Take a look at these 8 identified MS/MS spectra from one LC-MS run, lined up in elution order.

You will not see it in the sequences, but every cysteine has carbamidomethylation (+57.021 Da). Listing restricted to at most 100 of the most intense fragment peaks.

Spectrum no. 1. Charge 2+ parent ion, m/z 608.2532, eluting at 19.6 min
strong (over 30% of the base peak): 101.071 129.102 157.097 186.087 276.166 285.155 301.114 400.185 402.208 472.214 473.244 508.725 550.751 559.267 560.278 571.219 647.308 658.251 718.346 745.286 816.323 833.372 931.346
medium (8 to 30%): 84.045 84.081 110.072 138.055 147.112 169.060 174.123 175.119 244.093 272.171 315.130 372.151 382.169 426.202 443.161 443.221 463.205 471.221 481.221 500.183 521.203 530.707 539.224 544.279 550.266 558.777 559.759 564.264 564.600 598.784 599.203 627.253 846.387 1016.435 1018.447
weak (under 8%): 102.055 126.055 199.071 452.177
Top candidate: VGQDASSAGS[+79.9663]TR (high) / VGQDASSAGST[+79.9663]R (very low)
Localization is not certain.
Mass error: -0.8 ppm
From protein: Ephrin-B2 (EFNB2, P52799)
Order not shown by the fragments: V1-G2
Interpreted peaks, assuming the first: Q-NH3 immonium (84.045) | Q immonium (101.071) | a_2 (129.102) | b_2 (157.097) | y_1 (175.119) | internal-GQ (186.087) | internal-QD (244.093) | y_2 (276.166) | b_3 (285.155) | internal-GQD (301.114) | internal-QDA (315.130) | internal-GQDA (372.151) | b_4-H2O (382.169) | b_4 (400.185) | y_4-H3PO4 (402.208) | y_3 (443.161) | a_5 (443.221) | b_5 (471.221) | y_5-H3PO4 (473.244) | y_10-H3PO4 2+ (481.221) | y_4 (500.183) | y_10-H2O 2+ (521.203) | precursor-H3PO4 2+ (559.267) | y_6-H3PO4 (560.278) | y_5 (571.219) | y_7-H3PO4 (647.308) | y_6 (658.251) | y_8-H3PO4 (718.346) | y_7 (745.286) | y_8 (816.323) | y_9-H3PO4 (833.372) | y_9 (931.346) | y_11-H3PO4 (1018.447)

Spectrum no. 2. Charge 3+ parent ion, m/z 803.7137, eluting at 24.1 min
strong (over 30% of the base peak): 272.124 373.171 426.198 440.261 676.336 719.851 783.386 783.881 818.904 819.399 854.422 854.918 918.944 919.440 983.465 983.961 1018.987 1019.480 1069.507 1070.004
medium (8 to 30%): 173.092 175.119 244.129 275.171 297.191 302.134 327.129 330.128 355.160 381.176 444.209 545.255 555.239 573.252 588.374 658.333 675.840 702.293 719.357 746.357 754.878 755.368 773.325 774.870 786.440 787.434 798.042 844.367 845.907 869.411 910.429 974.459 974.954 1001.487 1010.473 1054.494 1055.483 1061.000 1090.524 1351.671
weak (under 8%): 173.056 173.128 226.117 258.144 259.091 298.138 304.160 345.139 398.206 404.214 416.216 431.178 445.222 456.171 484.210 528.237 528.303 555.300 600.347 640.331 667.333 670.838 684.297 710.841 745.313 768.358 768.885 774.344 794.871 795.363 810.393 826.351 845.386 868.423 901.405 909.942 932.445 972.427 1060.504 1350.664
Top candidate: GDVTAEEAAGASPAKANGQEN[+0.9840]GHVK (high)
Mass error: -0.5 ppm
From protein: MARCKS-related protein (MARCKSL1, P49006)
Order not shown by the fragments: G1-D2, P13-K15, A16-N17, G18-N21, G22-K25
Interpreted peaks: b_2 (173.056) | internal-TA (173.092) | a_3 (244.129) | internal-EE (259.091) | b_3 (272.124) | internal-PAK (297.191) | internal-TAE (302.134) | internal-AEE (330.128) | b_4-H2O (355.160) | b_4 (373.171) | a_5 (416.216) | b_5-H2O (426.198) | internal-TAEE (431.178) | y_4 (440.261) | b_5 (444.209) | a_6 (545.255) | b_6-H2O (555.239) | b_6 (573.252) | y_13-NH3 2+ (667.333) | y_13 2+ (675.840) | b_7 (702.293) | y_14-NH3 2+ (710.841) | y_14 2+ (719.357) | y_15-NH3 2+ (746.357) | y_15 2+ (754.878) | b_8 (773.325) | y_16-NH3 2+ (774.870) | y_16 2+ (783.386) | y_7-NH3 (795.363) | precursor-NH3 3+ (798.042) | y_17-NH3 2+ (810.393) | y_17 2+ (818.904) | y_17 2+ isotope (819.399) | b_9-H2O (826.351) | b_9 (844.367) | y_18-NH3 2+ (845.907) | y_18 2+ (854.422) | y_18 2+ isotope (854.918) | y_8 (869.411) | y_19-H2O 2+ (909.942) | y_19-NH3 2+ (910.429) | y_19 2+ (918.944) | y_19 2+ isotope (919.440) | b_11 (972.427) | y_20-H2O 2+ (974.459) | y_20-NH3 2+ (974.954) | y_21-NH3 2+ (1010.473) | y_21 2+ (1018.987) | y_10 (1054.494) | y_22-H2O 2+ (1060.504) | y_22-NH3 2+ (1061.000) | y_22 2+ (1069.507) | y_22 2+ isotope (1070.004) | y_13 (1350.664)

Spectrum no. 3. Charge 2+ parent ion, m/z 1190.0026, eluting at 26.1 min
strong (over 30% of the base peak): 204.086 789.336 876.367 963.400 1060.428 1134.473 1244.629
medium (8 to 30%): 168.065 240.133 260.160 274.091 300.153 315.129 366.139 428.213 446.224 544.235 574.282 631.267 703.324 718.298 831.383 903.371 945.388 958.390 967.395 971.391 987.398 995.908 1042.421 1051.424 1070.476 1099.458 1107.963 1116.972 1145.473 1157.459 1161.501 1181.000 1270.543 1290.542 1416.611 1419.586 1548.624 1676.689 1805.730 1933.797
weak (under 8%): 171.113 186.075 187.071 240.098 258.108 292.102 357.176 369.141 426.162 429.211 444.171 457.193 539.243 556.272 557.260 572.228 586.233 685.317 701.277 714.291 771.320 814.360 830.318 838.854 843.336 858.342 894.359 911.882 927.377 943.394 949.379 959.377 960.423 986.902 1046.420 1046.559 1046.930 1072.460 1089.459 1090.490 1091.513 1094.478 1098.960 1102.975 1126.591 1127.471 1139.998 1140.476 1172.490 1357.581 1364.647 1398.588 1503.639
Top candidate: KEGGGDSSASSPTEEEQEQGEIGA (very high)
Mass error: -3.7 ppm
From protein: MARCKS-related protein (MARCKSL1, P49006)
Order not shown by the fragments: K1-G5, P12-T13
Interpreted peaks: internal-IG (171.113) | internal-EG (187.071) | internal-EQ-H2O (240.098) | b_2-H2O (240.133) | internal-EQ (258.108) | y_3 (260.160) | internal-GEI (300.153) | internal-EQG (315.129) | internal-GEIG (357.176) | y_5-H2O (428.213) | b_5 (429.211) | internal-EQGE (444.171) | y_5 (446.224) | internal-PTEE (457.193) | b_6 (544.235) | y_6-H2O (556.272) | y_6-NH3 (557.260) | y_6 (574.282) | internal-PTEEE (586.233) | b_7 (631.267) | y_7-H2O (685.317) | b_8-NH3 (701.277) | y_7 (703.324) | internal-PTEEEQ (714.291) | b_8 (718.298) | b_9-H2O (771.320) | b_9 (789.336) | y_8-NH3 (814.360) | y_8 (831.383) | b_17 2+ (838.854) | b_10 (876.367) | b_18-H2O 2+ (894.359) | b_18 2+ (903.371) | y_9-NH3 (943.394) | b_11-H2O (945.388) | b_19-H2O 2+ (958.390) | y_9 (960.423) | b_11 (963.400) | b_19 2+ (967.395) | b_20-H2O 2+ (986.902) | b_20-NH3 2+ (987.398) | b_20 2+ (995.908) | b_21-H2O 2+ (1051.424) | b_21 2+ (1060.428) | y_10 (1089.459) | b_22-H2O 2+ (1107.963) | b_22 2+ (1116.972) | b_23 2+ (1145.473) | b_13 (1161.501) | precursor-H2O 2+ (1181.000) | b_14 (1290.542) | y_13-H2O (1398.588) | y_13 (1416.611) | b_15 (1419.586) | y_14 (1503.639) | b_16 (1548.624) | b_17 (1676.689) | b_18 (1805.730) | b_19 (1933.797)

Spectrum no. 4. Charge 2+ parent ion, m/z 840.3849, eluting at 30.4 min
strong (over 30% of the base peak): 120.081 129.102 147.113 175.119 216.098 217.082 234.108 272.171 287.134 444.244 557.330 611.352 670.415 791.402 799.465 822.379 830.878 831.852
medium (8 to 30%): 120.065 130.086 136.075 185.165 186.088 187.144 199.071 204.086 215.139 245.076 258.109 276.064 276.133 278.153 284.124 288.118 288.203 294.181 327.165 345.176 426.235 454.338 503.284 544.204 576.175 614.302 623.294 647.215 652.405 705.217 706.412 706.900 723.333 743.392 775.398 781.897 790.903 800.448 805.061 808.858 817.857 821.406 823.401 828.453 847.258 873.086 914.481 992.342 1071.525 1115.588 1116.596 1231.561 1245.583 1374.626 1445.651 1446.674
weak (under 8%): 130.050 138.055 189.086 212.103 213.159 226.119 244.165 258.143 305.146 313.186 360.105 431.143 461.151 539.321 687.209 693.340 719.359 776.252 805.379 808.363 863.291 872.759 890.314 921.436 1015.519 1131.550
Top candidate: DTKVLIEDTDDEANT selected as M+1 (very high)
From protein: Solute carrier family 53 member 1 (XPR1, Q9UBH6)
Order not shown by the fragments: D1-T2, E7-D8
Interpreted peaks: y_1 (120.065) | internal-VL-CO (185.165) | internal-AN (186.088) | a_2 (189.086) | b_2-H2O (199.071) | internal-VL (213.159) | y_2-H2O (216.098) | b_2 (217.082) | y_2 (234.108) | internal-ED (245.076) | y_3-H2O (287.134) | y_3-NH3 (288.118) | y_3 (305.146) | b_3-H2O (327.165) | b_3 (345.176) | internal-DDE (360.105) | b_4-H2O (426.235) | internal-DDEA (431.143) | b_4 (444.244) | internal-KVLI (454.338) | internal-EDTD (461.151) | b_5-H2O (539.321) | b_5 (557.330) | b_11 2+ (623.294) | y_6-NH3 (647.215) | b_6-H2O (652.405) | b_6 (670.415) | b_13 2+ (723.333) | precursor-H2O 2+ (830.878) | y_8-NH3 (863.291) | b_8 (914.481) | b_9 (1015.519) | b_11 (1245.583) | b_12 (1374.626) | b_13 (1445.651)

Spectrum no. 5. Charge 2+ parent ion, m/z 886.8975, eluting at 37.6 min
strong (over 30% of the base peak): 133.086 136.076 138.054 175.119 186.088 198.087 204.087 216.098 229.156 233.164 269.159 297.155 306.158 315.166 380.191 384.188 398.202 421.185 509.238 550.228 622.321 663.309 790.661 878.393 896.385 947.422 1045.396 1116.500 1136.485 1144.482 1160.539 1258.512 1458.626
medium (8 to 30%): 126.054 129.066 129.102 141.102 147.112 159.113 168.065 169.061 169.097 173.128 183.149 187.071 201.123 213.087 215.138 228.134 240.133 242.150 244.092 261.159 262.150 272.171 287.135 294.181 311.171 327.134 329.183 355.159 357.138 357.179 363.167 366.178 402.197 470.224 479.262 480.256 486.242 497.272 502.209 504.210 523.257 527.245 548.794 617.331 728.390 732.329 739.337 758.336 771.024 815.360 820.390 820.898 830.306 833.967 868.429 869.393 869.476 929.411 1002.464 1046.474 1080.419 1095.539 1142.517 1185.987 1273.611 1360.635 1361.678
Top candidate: GASVSINVNTS[+79.9663]LEDMR (very high)
Mass error: -0.4 ppm
From protein: Solute carrier family 26 member 6 (SLC26A6, Q9BXS9)
Order not shown by the fragments: G1-A2, N9-T10
Interpreted peaks: b_2 (129.066) | internal-SI-CO (173.128) | y_1 (175.119) | b_3-H2O (198.087) | internal-SI (201.123) | b_3 (216.098) | internal-IN (228.134) | b_4-H2O (297.155) | y_2 (306.158) | b_4 (315.166) | b_5-H2O (384.188) | b_5 (402.197) | y_3 (421.185) | b_6-H2O (497.272) | y_4 (550.228) | y_5 (663.309) | b_8 (728.390) | y_6-H3PO4 (732.329) | y_6 (830.306) | precursor-NH3 2+ (878.393) | y_8-H3PO4 (947.422) | y_8 (1045.396) | y_9-H3PO4 (1046.474) | y_9 (1144.482) | y_10-H3PO4 (1160.539) | y_10 (1258.512) | y_11-H3PO4 (1273.611) | y_12-H3PO4 (1360.635) | y_12 (1458.626)

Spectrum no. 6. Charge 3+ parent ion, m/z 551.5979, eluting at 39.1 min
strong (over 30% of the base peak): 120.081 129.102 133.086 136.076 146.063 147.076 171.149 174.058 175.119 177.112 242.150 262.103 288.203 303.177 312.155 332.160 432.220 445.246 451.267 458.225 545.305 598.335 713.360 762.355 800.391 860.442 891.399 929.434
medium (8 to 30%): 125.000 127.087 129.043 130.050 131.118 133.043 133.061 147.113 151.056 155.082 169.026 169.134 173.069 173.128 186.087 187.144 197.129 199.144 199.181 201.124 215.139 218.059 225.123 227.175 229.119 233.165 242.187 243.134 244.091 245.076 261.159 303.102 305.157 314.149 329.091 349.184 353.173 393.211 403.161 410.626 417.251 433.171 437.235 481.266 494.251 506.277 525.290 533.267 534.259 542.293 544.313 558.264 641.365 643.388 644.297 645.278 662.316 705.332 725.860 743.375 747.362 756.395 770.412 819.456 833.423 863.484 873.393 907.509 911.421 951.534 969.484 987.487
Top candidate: FLQDGTVEGCLEQR selected as M+1 (very high)
From protein: C2 domain-containing protein 5 (C2CD5, Q86YS7)
Order not shown by the fragments: F1-L2, Q3-T6
Interpreted peaks: F immonium (120.081) | C(cam) immonium (133.043) | y_1 (175.119) | a_2 (233.165) | b_2 (261.159) | y_2 (303.177) | y_5 2+ (353.173) | y_3 (432.220) | y_4 (545.305) | b_6-H2O (644.297) | b_6 (662.316) | y_5 (705.332) | b_7-H2O (743.375) | y_6 (762.355) | b_8-NH3 (873.393) | y_7 (891.399) | b_9-H2O (929.434)

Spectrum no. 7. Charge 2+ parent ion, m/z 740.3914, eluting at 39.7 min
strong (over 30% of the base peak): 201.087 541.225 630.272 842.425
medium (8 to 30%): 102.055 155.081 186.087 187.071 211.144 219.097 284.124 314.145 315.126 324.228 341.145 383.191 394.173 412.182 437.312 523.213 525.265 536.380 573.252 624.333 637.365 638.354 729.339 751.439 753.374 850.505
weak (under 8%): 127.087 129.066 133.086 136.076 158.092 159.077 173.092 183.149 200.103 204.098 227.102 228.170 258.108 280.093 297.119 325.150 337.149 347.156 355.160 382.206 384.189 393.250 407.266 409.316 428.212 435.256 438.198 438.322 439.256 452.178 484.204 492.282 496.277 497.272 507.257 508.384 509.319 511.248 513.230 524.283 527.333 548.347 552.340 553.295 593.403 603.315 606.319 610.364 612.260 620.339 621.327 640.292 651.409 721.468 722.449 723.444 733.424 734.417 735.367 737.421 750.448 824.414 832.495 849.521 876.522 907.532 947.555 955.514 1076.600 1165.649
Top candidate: N[+0.9840]AQPLLLVGPEGAEA (high)
Mass error: +4.4 ppm
From protein: Tripartite motif-containing protein 72 (TRIM72, Q6ZMU5)
Order not shown by the fragments: N1-A2, P10-E11, G12-A13, E14-A15
Interpreted peaks: E immonium (102.055) | internal-GP-CO (127.087) | internal-GA (129.066) | internal-GP (155.081) | a_2 (159.077) | internal-PL-CO (183.149) | b_2 (187.071) | internal-AQ (200.103) | y_2-H2O (201.087) | internal-PL (211.144) | y_2 (219.097) | internal-PE (227.102) | internal-EGA (258.108) | internal-GPE (284.124) | b_3-H2O (297.119) | b_3 (315.126) | internal-PLL (324.228) | internal-GPEG (341.145) | y_4 (347.156) | internal-PEGA (355.160) | internal-VGPE (383.191) | a_4 (384.189) | b_4-H2O (394.173) | b_4 (412.182) | internal-PLLL (437.312) | internal-PEGAE (484.204) | a_5 (497.272) | b_5-H2O (507.257) | b_5 (525.265) | internal-PLLLV (536.380) | y_6 (573.252) | internal-PLLLVG (593.403) | y_7-H2O (612.260) | b_6-H2O (620.339) | b_6-NH3 (621.327) | y_7 (630.272) | b_6 (638.354) | a_7 (723.444) | y_8 (729.339) | b_7-H2O (733.424) | b_7-NH3 (734.417) | b_7 (751.439) | y_9-H2O (824.414) | b_8-H2O (832.495) | y_9 (842.425) | b_8 (850.505) | b_9 (907.532) | y_10 (955.514) | y_12 (1165.649)

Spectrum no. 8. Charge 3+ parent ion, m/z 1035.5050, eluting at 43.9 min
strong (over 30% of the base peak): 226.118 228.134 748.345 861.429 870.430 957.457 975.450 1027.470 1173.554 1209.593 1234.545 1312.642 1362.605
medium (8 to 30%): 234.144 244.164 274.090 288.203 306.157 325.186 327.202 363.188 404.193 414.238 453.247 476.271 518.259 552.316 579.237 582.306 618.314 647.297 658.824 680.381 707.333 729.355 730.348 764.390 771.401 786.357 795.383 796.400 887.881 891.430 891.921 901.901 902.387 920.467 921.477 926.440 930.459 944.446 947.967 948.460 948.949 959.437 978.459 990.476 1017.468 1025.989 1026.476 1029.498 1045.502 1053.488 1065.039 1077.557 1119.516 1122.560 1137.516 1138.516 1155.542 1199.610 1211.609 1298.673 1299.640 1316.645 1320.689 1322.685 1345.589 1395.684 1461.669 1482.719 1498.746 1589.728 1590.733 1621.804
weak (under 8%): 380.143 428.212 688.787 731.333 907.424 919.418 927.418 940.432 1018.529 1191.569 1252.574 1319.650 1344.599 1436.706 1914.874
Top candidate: TGQEYKPGNPPAEIGQNISSNSSASILESK selected as M+1 (high)
From protein: Bifunctional glutamate/proline--tRNA ligase (EPRS1, P07814)
Order not shown by the fragments: T1-Y5, P7-N9, P10-I14, G15-Q16, S20-N21, S22-I26, S29-K30
Interpreted peaks: y_2 (234.144) | y_3 (363.188) | internal-EIGQ (428.212) | y_4 (476.271) | internal-EYKP (518.259) | b_5 (579.237) | b_6 (707.333) | b_17 2+ (891.430) | y_9 (921.477) | b_18 2+ (947.967) | b_9 (975.450) | b_20-H2O 2+ (1025.989) | b_20-NH3 2+ (1026.476) | precursor-NH3 3+ (1029.498) | y_21 2+ (1065.039) | y_11 (1122.560) | y_12-H2O (1191.569) | y_12 (1209.593) | y_13 (1322.685) | y_14 (1436.706) | b_14 (1482.719) | y_16 (1621.804)

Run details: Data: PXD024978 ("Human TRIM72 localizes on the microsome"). Sample species: Homo sapiens. The study asks which vesicles human TRIM72 binds when it is overexpressed in cells. Strep-tagged human TRIM72 was expressed in HEK293T cells and affinity purified, and the microvesicle-containing size exclusion fraction was profiled by proteomics, followed by gene ontology analysis. There is one run and no group comparison. Streptactin affinity purification of 2xStrep-TRIM72 from HEK293T, Superose 6 SEC; microvesicle fraction lysed in SDS, FASP trypsin digest; nano-LC C18 Q Exactive top10 DDA; SEQUEST search of human UniProt. Experimental condition: strain: HEK293T; material: TRIM72-bound microvesicle fraction (size exclusion chromatography); genotype: overexpression of 2xStrep-tagged human TRIM72; time: 48 h after transfection; extract: streptactin affinity purification and size exclusion fraction, FASP digest. Proteins were subjected to digestion with trypsin. Instrument used: Q Exactive. Fragmentation used: HCD.